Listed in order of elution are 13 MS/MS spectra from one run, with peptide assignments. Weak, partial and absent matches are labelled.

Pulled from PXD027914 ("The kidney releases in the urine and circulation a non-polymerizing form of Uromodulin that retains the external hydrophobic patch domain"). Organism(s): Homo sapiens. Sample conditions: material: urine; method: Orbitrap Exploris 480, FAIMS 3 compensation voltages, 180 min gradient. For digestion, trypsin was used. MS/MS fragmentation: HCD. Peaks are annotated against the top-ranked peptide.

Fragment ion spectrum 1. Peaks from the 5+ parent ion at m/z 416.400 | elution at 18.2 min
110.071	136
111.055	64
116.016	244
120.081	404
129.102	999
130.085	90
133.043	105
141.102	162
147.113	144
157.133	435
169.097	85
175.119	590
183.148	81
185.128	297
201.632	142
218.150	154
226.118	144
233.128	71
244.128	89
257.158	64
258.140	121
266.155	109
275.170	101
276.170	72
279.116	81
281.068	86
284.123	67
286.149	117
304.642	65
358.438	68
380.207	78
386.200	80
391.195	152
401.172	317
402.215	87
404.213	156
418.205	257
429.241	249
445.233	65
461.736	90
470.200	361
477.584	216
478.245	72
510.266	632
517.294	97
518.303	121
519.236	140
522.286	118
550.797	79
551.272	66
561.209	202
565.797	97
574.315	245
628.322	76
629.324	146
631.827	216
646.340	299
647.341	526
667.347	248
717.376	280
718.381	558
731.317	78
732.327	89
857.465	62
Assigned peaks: 175.119 (y1), 201.632 (y3^2), 266.155 (y4^2), 380.207 (y6^2), 461.736 (y7^2), 510.266 (y8^2), 574.315 (y9^2), 631.827 (y10^2), 667.347 (y11^2), 445.233 (y11^3), 477.584 (y12^3), 286.149 (b2), 401.172 (b3), 561.209 (b4), 628.322 (y5-18), 565.797 (y9-17^2), 284.123 (internal PAD), 133.043 (immonium C(cam))
Proposed peptide: REDC[+57.0215]SPADKPYIDEARR (0.99)
Calculated mass: 2076.9647 Da
Backbone bonds with an ion: 13 of 16
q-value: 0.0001
From protein: Carboxymethylenebutenolidase homolog (CMBL, Q96DG6)
Measured neutral mass: 2076.964 Da

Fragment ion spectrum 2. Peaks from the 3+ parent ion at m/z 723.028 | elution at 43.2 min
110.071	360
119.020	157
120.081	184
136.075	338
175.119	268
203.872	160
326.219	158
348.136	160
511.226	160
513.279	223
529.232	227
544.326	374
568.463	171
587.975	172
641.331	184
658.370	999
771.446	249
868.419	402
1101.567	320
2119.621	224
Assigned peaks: 175.119 (y1), 544.326 (y5), 658.370 (y6), 771.446 (y7), 1101.567 (y11), 513.279 (b4), 868.419 (b7), 641.331 (y6-17), 110.071 (immonium H), 136.075 (immonium Y)
Proposed peptide: VYIHHMSPTGGTDINGALQR (0.90)
Calculated mass: 2166.0640 Da
Backbone bonds with an ion: 7 of 19
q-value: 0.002
From protein: Inter-alpha-trypsin inhibitor heavy chain H5 (ITIH5, Q86UX2)
Measured neutral mass: 2166.062 Da

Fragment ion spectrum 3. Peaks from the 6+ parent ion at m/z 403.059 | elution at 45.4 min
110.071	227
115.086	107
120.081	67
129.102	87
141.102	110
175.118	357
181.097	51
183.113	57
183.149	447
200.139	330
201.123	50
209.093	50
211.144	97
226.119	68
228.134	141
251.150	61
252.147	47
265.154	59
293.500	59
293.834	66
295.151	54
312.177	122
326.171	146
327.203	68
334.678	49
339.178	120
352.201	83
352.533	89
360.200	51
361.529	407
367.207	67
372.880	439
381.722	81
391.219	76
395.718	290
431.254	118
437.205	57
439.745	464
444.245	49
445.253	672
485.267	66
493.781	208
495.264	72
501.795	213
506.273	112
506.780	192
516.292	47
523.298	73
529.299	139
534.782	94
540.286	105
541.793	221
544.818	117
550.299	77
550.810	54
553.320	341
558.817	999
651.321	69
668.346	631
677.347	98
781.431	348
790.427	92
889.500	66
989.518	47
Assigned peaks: 175.118 (y1), 312.177 (y2), 553.320 (y4), 668.346 (y5), 334.678 (y5^2), 781.431 (y6), 391.219 (y6^2), 439.745 (y7^2), 293.500 (y7^3), 228.134 (b2), 327.203 (b3), 523.298 (b10^2), 558.817 (b11^2), 372.880 (b11^3), 295.151 (y2-17), 651.321 (y5-17), 989.518 (y8-17), 495.264 (y8-17^2), 550.299 (b11-17^2), 200.139 (a2), 183.149 (internal PL-28), 211.144 (internal PL), 226.119 (internal PQ), 251.150 (internal LH), 326.171 (internal PLD), 110.071 (immonium H), 293.834 (y7^3 isotope)
Proposed peptide: NLVLHSARPGAPPPQPLDLQHR (0.90)
Calculated mass: 2412.3138 Da
Backbone bonds with an ion: 10 of 21
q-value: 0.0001
From protein: Basement membrane-specific heparan sulfate proteoglycan core protein (HSPG2, P98160)
Measured neutral mass: 2412.310 Da

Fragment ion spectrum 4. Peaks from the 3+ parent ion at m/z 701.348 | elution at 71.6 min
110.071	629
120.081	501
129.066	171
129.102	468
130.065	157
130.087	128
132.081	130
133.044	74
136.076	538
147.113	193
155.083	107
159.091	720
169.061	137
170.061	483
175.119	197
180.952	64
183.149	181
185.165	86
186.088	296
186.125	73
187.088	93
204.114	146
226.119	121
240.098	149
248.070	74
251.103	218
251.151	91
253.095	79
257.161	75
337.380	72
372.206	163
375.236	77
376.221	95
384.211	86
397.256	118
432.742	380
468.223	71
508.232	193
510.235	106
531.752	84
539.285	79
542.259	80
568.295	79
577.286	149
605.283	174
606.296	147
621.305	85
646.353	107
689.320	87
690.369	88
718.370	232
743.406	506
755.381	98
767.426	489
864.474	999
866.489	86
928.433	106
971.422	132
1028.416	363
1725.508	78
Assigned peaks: 147.113 (y1), 397.256 (y3), 767.426 (y6), 384.211 (y6^2), 864.474 (y7), 432.742 (y7^2), 971.422 (b8), 1028.416 (b9), 129.102 (y1-18), 130.087 (y1-17), 606.296 (b6-64), 468.223 (internal PPSW), 508.232 (internal PSWH), 605.283 (internal PPSWH), 718.370 (internal PPSWHI), 110.071 (immonium H), 159.091 (immonium W)
Proposed peptide: M[+15.9949]GNLHTWDGPLPPSWHIK (0.90)
Calculated mass: 2101.0204 Da
Backbone bonds with an ion: 6 of 17
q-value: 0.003
From protein: Alpha-N-acetylglucosaminidase (NAGLU, P54802)
Measured neutral mass: 2101.022 Da

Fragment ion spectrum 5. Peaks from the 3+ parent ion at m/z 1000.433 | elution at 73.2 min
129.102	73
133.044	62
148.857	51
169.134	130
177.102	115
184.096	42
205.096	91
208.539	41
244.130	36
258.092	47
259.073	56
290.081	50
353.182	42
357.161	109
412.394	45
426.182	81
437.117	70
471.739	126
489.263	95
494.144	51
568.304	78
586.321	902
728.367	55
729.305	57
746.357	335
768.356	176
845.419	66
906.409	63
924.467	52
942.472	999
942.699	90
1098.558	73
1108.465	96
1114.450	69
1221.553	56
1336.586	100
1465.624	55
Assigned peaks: 489.263 (y5), 586.321 (y6), 746.357 (y7), 845.419 (y8), 942.472 (y9), 471.739 (y9^2), 1098.558 (y11), 205.096 (b2), 906.409 (b9), 1108.465 (b11), 1221.553 (b12), 1336.586 (b13), 1465.624 (b14), 129.102 (y1-18), 568.304 (y6-18), 924.467 (y9-18), 728.367 (b8-18), 177.102 (a2), 258.092 (internal C[+57.0215]P), 290.081 (internal EC[+57.0215]), 353.182 (internal PPAS), 357.161 (internal PVC[+57.0215]), 426.182 (internal C[+57.0215]PPA), 437.117 (internal C[+57.0215]EM[+15.9949]), 133.044 (immonium C(cam))
Proposed peptide: GFAGDGKLC[+57.0215]SDIDEC[+57.0215]EM[+15.9949]GVPVC[+57.0215]PPASSK (0.90)
Calculated mass: 2998.2817 Da
Backbone bonds with an ion: 12 of 27
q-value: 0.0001
From protein: Pro-epidermal growth factor (EGF, P01133)
Measured neutral mass: 2998.277 Da

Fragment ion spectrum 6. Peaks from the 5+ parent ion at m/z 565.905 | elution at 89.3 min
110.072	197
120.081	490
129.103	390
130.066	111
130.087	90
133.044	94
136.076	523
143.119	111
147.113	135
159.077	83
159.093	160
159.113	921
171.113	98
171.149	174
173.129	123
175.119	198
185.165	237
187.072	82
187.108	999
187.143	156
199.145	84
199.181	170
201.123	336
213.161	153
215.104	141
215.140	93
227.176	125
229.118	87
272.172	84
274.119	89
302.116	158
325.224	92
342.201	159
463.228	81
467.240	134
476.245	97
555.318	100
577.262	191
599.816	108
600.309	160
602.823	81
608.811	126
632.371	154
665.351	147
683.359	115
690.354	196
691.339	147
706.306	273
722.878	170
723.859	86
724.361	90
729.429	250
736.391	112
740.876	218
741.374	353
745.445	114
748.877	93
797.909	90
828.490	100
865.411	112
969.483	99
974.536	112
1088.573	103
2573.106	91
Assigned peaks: 147.113 (y1), 632.371 (y5), 745.445 (y6), 974.536 (y8), 1088.573 (y9), 608.811 (y10^2), 665.351 (y11^2), 722.878 (y12^2), 187.108 (b2), 129.103 (y1-18), 130.087 (y1-17), 599.816 (y10-18^2), 600.309 (y10-17^2), 159.113 (a2), 325.224 (internal VPK), 342.201 (internal LLD)
Proposed peptide: SVPKEISPDTTLLDLQNNDISELRK (0.90)
Calculated mass: 2824.4818 Da
Backbone bonds with an ion: 9 of 24
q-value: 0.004
From protein: Biglycan (BGN, P21810)
Measured neutral mass: 2824.489 Da

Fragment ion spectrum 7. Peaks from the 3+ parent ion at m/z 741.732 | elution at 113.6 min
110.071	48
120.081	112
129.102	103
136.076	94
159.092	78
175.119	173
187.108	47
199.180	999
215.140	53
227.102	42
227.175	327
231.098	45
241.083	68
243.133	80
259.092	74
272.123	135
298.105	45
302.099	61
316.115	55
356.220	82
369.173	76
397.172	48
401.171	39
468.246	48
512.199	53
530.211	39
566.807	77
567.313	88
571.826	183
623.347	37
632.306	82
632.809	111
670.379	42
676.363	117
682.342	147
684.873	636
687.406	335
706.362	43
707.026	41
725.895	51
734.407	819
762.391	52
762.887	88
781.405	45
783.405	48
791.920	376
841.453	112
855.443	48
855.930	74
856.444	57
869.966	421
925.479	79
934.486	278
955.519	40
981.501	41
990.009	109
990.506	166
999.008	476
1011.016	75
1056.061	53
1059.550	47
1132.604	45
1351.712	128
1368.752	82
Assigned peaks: 175.119 (y1), 687.406 (y5), 571.826 (y10^2), 684.873 (y12^2), 734.407 (y13^2), 791.920 (y14^2), 841.453 (y15^2), 869.966 (y16^2), 934.486 (y17^2), 999.008 (y18^2), 227.175 (b2), 356.220 (b3), 855.443 (b8), 670.379 (y5-17), 955.519 (y8-17), 1351.712 (y12-17), 676.363 (y12-17^2), 725.895 (y13-17^2), 783.405 (y14-17^2), 925.479 (y17-18^2), 990.009 (y18-18^2), 199.180 (a2), 215.140 (internal IE-28), 227.102 (internal PE), 231.098 (internal EE-28), 241.083 (internal EE-18), 243.133 (internal IE), 259.092 (internal EE), 272.123 (internal GVD), 298.105 (internal EEG-18), 316.115 (internal EEG), 468.246 (internal PEGLA), 567.313 (internal PEGLAV), 159.092 (immonium W), 990.506 (y18-18^2 isotope)
Proposed peptide: LIEEGVDVPEGLAVDWIGRR (0.99)
Calculated mass: 2222.1695 Da
Backbone bonds with an ion: 10 of 19
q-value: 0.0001
From protein: Pro-epidermal growth factor (EGF, P01133)
Measured neutral mass: 2222.174 Da

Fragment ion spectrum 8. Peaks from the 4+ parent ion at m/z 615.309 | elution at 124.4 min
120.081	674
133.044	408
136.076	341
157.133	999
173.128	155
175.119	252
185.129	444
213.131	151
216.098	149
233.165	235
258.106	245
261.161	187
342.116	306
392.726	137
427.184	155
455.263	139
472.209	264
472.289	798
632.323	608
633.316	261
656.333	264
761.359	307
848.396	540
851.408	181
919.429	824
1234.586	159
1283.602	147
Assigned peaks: 175.119 (y1), 472.289 (y4), 632.323 (y5), 761.359 (y6), 848.396 (y7), 919.429 (y8), 1234.586 (y11), 185.129 (b2), 656.333 (b7), 455.263 (y4-17), 157.133 (a2), 133.044 (immonium C(cam))
Proposed peptide: AIVAGDEVIQEVDTVASEC[+57.0215]PSLR (0.90)
Calculated mass: 2457.2057 Da
Backbone bonds with an ion: 9 of 22
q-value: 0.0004
Measured neutral mass: 2457.207 Da

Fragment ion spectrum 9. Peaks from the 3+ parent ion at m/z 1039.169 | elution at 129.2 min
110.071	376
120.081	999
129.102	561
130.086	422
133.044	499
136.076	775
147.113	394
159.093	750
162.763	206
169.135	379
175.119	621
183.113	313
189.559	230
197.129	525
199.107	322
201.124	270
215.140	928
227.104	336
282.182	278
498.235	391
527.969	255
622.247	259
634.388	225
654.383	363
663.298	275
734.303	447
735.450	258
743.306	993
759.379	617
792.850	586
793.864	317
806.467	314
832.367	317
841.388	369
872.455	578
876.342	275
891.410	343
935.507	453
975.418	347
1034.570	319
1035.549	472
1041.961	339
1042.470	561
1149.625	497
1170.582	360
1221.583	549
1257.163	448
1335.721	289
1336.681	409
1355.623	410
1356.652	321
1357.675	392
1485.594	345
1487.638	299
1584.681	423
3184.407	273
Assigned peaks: 147.113 (y1), 634.388 (y5), 735.450 (y6), 806.467 (y7), 935.507 (y8), 1034.570 (y9), 1149.625 (y10), 1485.594 (b12), 743.306 (b12^2), 1584.681 (b13), 792.850 (b13^2), 841.388 (b14^2), 129.102 (y1-18), 130.086 (y1-17), 734.303 (b12-18^2), 832.367 (b14-18^2), 975.418 (b16-17^2), 215.140 (a2), 197.129 (internal VP), 498.235 (internal PVWD), 110.071 (immonium H), 120.081 (immonium F), 159.093 (immonium W)
Proposed peptide: ELC[+57.0215]SAC[+57.0215]HNERLDVPVWDVEATLNFLK (0.90)
Calculated mass: 3114.4903 Da
Backbone bonds with an ion: 10 of 25
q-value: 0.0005
From protein: Sulfhydryl oxidase 1 (QSOX1, O00391)
Measured neutral mass: 3114.485 Da

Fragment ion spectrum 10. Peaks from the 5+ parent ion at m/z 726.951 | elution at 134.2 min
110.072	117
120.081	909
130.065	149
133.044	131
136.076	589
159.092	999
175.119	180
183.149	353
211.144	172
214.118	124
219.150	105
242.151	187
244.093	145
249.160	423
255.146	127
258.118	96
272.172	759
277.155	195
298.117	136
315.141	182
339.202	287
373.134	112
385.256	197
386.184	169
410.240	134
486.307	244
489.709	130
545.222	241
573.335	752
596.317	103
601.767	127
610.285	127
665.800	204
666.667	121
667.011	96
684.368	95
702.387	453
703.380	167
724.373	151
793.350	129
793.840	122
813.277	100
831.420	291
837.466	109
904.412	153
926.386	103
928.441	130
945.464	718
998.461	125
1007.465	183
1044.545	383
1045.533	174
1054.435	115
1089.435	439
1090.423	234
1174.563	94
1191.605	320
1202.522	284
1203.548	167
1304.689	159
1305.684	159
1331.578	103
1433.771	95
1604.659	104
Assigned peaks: 175.119 (y1), 272.172 (y2), 385.256 (y3), 486.307 (y4), 573.335 (y5), 702.387 (y6), 831.420 (y7), 945.464 (y8), 1044.545 (y9), 1191.605 (y10), 1304.689 (y11), 277.155 (b2), 1089.435 (b10), 545.222 (b10^2), 1202.522 (b11), 601.767 (b11^2), 665.800 (b12^2), 255.146 (y2-17), 684.368 (y6-18), 928.441 (y8-17), 1174.563 (y10-17), 793.350 (b15-18^2), 793.840 (b15-17^2), 998.461 (b19-17^2), 249.160 (a2), 183.149 (internal PI-28), 211.144 (internal PI), 214.118 (internal VN), 242.151 (internal QL), 244.093 (internal NE), 339.202 (internal PIQ), 373.134 (internal NEE), 386.184 (internal QAW), 410.240 (internal PIQA), 596.317 (internal PIQAW), 110.072 (immonium H), 120.081 (immonium F), 133.044 (immonium C(cam)), 136.076 (immonium Y), 159.092 (immonium W), 1305.684 (y11 isotope)
Proposed peptide: YLC[+57.0215]GAHSDGQLQEGSPIQAWQLFVNEESTIPR (0.90)
Calculated mass: 3629.7209 Da
Backbone bonds with an ion: 15 of 31
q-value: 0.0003
From protein: Polymeric immunoglobulin receptor (PIGR, P01833)
Measured neutral mass: 3629.719 Da

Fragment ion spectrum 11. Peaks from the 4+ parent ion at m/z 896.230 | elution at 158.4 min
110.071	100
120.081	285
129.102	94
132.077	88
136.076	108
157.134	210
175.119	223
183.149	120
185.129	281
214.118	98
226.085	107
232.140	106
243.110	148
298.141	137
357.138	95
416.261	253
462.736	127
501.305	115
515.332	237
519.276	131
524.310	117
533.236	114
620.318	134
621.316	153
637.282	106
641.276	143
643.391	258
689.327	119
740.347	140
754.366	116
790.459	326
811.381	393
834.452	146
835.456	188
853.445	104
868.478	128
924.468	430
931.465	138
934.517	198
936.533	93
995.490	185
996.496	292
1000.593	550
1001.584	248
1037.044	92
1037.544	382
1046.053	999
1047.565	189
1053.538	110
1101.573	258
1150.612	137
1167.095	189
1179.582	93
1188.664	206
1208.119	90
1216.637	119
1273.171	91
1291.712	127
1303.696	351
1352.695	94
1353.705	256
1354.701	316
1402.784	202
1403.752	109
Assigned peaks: 175.119 (y1), 232.140 (y2), 416.261 (y4), 515.332 (y5), 643.391 (y6), 790.459 (y7), 1000.593 (y9), 1188.664 (y11), 1303.696 (y12), 1402.784 (y13), 1046.053 (y20^2), 1167.095 (y22^2), 1216.637 (y23^2), 1273.171 (y24^2), 185.129 (b2), 740.347 (b7), 811.381 (b8), 924.468 (b9), 1037.544 (b10), 1037.044 (y20-18^2), 1101.573 (y21-17^2), 1208.119 (y23-17^2), 157.134 (a2), 214.118 (internal VN), 243.110 (internal NQ), 298.141 (internal PEA), 524.310 (internal PEAIL), 120.081 (immonium F)
Proposed peptide: LAVDDPEAILLVNQPGSDGFKVDSTPLFQVALGR (0.99)
Calculated mass: 3580.8777 Da
Backbone bonds with an ion: 18 of 33
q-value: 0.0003
From protein: FRAS1-related extracellular matrix protein 2 (FREM2, Q5SZK8)
Measured neutral mass: 3580.891 Da

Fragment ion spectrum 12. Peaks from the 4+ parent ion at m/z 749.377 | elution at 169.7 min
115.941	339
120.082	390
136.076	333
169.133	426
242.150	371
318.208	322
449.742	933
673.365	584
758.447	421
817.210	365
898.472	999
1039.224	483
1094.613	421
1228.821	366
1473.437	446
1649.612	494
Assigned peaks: 673.365 (y6), 898.472 (y8), 449.742 (y8^2), 1094.613 (y10)
Proposed peptide: LLGSDGSPLMDMLQLAEEPVPQAGQELR (0.60)
Measured neutral mass: 2993.479 Da

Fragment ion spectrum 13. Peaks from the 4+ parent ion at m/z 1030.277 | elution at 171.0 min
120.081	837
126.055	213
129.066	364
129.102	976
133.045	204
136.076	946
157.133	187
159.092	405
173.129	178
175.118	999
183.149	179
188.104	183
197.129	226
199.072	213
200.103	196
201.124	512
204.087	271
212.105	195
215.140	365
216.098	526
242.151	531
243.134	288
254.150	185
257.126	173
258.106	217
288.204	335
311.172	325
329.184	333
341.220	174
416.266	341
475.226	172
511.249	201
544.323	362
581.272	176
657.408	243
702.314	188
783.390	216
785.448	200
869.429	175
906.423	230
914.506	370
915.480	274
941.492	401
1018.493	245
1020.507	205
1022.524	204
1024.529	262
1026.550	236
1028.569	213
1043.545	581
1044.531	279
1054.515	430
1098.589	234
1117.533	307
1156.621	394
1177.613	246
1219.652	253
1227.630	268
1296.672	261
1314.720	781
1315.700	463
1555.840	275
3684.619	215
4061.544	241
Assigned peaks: 175.118 (y1), 288.204 (y2), 416.266 (y3), 544.323 (y4), 657.408 (y5), 785.448 (y6), 914.506 (y7), 1043.545 (y8), 1156.621 (y9), 1314.720 (y11), 1555.840 (y13), 1098.589 (y19^2), 216.098 (b2), 329.184 (b3), 1018.493 (b18^2), 1296.672 (y11-18), 199.072 (b2-17), 311.172 (b3-18), 511.249 (b5-18), 783.390 (b8-17), 1117.533 (b20-17^2), 188.104 (a2), 173.129 (internal SL-28), 200.103 (internal QA), 201.124 (internal SL), 215.140 (internal LE-28), 242.151 (internal QL), 243.134 (internal LE), 257.126 (internal QQ), 258.106 (internal EQ), 341.220 (internal VQL), 133.045 (immonium C(cam)), 136.076 (immonium Y)
Proposed peptide: QSLEASLAETEGRYC[+57.0215]VQLSQIQAQISALEEQLQQIR (0.90)
Calculated mass: 4117.0750 Da
Backbone bonds with an ion: 15 of 35
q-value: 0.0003
From protein: Keratin, type I cytoskeletal 10 (KRT10, P13645)
Measured neutral mass: 4117.079 Da